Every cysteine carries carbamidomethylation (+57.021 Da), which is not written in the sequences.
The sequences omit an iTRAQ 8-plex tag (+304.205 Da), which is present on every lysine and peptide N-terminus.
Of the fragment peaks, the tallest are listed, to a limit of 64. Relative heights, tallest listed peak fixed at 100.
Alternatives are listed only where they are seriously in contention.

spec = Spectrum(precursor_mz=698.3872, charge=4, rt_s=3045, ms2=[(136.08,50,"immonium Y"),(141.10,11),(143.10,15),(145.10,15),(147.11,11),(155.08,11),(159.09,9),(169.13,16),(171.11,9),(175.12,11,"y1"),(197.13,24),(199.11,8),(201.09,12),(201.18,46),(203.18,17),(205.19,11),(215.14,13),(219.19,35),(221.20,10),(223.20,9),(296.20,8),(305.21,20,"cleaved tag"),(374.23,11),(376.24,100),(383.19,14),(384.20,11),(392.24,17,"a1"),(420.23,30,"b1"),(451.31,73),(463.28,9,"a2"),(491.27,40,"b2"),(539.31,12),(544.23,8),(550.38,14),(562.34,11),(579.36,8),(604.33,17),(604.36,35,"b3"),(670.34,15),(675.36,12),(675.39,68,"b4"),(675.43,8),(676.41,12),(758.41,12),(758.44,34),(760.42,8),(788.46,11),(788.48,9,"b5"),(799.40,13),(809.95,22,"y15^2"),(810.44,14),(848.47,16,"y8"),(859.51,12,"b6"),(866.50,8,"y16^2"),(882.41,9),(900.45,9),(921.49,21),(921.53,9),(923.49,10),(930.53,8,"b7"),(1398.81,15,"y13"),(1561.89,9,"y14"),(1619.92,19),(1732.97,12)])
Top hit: DALAIAAEIGYPVVVRPSYVLGGR, probability 0.99
Modified residues: only the fixed ones
Theoretical neutral mass: 2789.5747 Da
Error: -19.7 ppm
Explained intensity: 32%
Bonds covered: 13 of 23
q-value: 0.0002
Measured neutral mass: 2789.520 Da
Residues whose order the peaks leave open: P12-R16, P17-G23

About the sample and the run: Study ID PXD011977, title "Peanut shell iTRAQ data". Source organism: Arachis hypogaea. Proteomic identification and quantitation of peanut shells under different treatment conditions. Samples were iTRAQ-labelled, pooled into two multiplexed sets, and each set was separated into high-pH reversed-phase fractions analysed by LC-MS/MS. The sample: run type: fraction series; material: shell; extract: high-pH reversed-phase peptide fraction; itraq channels: mixed treatment conditions. Peptides were produced with trypsin as the protease. Spectra from TripleTOF 5600.